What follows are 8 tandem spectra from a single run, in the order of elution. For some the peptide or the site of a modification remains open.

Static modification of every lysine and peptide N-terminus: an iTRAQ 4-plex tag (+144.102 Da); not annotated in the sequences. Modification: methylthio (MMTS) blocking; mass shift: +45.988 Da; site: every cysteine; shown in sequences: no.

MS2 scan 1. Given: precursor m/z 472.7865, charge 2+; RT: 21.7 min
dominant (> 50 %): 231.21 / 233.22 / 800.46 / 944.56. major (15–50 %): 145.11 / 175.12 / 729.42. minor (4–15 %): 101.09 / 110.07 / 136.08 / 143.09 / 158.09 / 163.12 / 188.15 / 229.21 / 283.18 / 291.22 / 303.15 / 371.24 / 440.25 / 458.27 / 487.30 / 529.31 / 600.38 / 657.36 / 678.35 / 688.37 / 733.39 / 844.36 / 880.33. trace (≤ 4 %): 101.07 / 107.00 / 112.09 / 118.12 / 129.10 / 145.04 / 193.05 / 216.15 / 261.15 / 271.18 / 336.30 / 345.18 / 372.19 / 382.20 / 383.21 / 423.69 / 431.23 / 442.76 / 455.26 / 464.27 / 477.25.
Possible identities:
  AELAQLR [85%]
Mods: only the fixed ones
Molecular formula: C38[13C]3H73N12[15N]O12
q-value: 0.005
Residues the ladder does not order: none
Ion assignments: 175.12 [y1], 487.30 [y4], 600.38 [y5], 729.42 [y6], 216.15 [b1], 345.18 [b2], 458.27 [b3], 529.31 [b4], 657.36 [b5], 158.09 [y1-17], 271.18 [y2-17], 188.15 [a1], 464.27 [precursor-17^2], 944.56 [precursor], 101.07 [immonium Q], 112.09 [immonium R-17], 145.11 [cleaved tag]

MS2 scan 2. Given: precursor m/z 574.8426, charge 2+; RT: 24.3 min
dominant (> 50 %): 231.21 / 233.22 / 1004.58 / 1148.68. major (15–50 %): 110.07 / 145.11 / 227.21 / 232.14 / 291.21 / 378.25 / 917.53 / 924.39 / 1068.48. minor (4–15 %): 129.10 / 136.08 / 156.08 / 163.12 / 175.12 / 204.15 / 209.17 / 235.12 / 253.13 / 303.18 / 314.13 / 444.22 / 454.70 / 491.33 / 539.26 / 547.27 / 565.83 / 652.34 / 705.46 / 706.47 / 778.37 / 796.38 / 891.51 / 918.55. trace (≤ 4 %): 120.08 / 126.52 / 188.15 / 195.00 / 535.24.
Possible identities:
  SPDTILSK [70%]
Ion assignments: 291.21 [y1], 378.25 [y2], 491.33 [y3], 705.46 [y5], 917.53 [y7], 232.14 [b1], 444.22 [b3], 204.15 [a1], 565.83 [precursor-18^2], 145.11 [cleaved tag]

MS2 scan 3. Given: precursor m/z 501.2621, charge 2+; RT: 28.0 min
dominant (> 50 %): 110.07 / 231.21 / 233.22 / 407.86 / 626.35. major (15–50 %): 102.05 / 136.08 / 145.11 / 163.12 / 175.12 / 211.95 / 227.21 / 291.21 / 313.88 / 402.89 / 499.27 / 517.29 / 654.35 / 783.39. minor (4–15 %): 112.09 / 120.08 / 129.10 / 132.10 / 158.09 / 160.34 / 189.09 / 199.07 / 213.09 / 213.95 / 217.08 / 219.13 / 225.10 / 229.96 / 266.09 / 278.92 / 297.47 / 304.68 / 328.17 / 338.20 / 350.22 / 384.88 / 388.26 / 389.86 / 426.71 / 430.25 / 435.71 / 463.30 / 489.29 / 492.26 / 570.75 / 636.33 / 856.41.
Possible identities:
  WVSHESL [60%]
Ion assignments: 132.10 [y1], 219.13 [y2], 430.25 [b2], 517.29 [b3], 654.35 [b4], 783.39 [b5], 435.71 [b6^2], 499.27 [b3-18], 636.33 [b4-18], 426.71 [b6-18^2], 489.29 [a3], 626.35 [a4], 492.26 [precursor-18^2], 102.05 [immonium E], 110.07 [immonium H], 145.11 [cleaved tag]

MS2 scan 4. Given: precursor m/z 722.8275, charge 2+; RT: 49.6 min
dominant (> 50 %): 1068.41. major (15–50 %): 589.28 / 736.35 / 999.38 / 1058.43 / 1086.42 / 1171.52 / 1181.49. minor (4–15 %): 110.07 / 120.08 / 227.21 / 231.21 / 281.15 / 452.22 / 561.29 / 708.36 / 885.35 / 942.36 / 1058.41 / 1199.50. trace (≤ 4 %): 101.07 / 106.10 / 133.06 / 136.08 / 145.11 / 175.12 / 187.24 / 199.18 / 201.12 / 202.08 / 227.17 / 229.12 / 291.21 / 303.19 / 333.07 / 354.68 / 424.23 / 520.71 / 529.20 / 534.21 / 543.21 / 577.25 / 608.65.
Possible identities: unidentified

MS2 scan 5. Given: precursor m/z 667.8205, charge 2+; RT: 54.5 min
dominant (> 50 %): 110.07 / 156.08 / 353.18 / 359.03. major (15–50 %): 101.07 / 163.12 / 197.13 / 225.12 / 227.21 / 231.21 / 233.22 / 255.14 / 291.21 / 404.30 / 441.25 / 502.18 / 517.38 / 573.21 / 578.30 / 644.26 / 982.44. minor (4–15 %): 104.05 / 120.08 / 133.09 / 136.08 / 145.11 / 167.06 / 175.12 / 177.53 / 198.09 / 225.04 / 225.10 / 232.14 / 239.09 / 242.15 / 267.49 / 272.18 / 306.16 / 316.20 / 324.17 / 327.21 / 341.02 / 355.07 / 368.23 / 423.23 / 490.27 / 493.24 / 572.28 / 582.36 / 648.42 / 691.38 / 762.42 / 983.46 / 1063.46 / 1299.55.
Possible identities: no peptide assigned

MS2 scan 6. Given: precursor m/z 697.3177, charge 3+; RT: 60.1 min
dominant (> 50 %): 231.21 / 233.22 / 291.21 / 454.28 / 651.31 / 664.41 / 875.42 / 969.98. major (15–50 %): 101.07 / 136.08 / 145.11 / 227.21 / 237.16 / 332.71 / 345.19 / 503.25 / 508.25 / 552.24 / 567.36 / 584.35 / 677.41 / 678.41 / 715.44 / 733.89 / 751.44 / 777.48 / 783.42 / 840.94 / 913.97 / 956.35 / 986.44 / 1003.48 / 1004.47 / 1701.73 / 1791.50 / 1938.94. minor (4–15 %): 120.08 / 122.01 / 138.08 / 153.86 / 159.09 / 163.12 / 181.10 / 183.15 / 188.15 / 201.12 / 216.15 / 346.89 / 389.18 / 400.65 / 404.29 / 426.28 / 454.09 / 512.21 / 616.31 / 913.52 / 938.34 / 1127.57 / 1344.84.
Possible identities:
  EDYVCSSIQGSLDQAER [75%]
Ion assignments: 503.25 [y4], 875.42 [y8], 1003.48 [y9], 1701.73 [y15], 389.18 [b2], 552.24 [b3], 651.31 [b4], 986.44 [y9-17], 956.35 [b7-18], 101.07 [immonium Q], 136.08 [immonium Y], 145.11 [cleaved tag]
Further peaks fit a co-eluting peptide: AEYPIFDKVDVNGSNVSPLYK/4 at m/z 697.63, with 291.21 [y1], 345.19 [b2], 454.28 [y2], 508.25 [b3], 567.36 [y3], 664.41 [y4], 751.44 [y5]

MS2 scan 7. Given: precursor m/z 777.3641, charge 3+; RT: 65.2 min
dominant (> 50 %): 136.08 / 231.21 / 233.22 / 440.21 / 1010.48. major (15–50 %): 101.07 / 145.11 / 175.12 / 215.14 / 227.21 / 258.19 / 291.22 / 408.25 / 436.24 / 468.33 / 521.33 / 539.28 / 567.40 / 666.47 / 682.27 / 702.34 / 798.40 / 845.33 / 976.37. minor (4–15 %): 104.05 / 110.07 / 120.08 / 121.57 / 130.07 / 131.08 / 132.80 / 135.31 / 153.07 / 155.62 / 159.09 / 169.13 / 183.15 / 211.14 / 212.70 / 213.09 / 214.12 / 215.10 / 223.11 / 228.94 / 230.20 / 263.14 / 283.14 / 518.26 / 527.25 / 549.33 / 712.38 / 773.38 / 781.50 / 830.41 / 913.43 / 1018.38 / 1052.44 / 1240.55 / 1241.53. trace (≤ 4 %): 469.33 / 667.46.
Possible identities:
  GPHLYSYQDDPDCLTFLR [75%]
Ion assignments: 175.12 [y1], 798.40 [y6], 913.43 [y7], 1010.48 [y8], 1240.55 [y10], 436.24 [b3], 549.33 [b4], 712.38 [b5], 408.25 [a3], 521.33 [a4], 527.25 [int LYSY], 101.07 [immonium Q], 110.07 [immonium H], 120.08 [immonium F], 136.08 [immonium Y], 145.11 [cleaved tag]

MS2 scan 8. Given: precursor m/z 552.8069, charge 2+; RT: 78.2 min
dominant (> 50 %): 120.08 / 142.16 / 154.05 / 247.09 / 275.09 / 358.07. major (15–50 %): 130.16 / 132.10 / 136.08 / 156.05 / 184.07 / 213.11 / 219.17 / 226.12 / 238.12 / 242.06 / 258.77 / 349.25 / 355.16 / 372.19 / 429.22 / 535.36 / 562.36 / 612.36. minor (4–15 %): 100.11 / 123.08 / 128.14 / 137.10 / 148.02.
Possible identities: unknown

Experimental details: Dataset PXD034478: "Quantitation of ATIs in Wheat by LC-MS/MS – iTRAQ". Species in the dataset: Triticum aestivum and Triticum turgidum subsp. durum. The sample: material: wholemeal flour (grain); extract: total extractable protein (50% 1-propanol, Tris-HCl, DTT), tryptic peptides; itraq mix: control cultivar (114, 116) and ATI-silenced line (115, 117). For digestion, trypsin was used. Acquired on Q Exactive HF.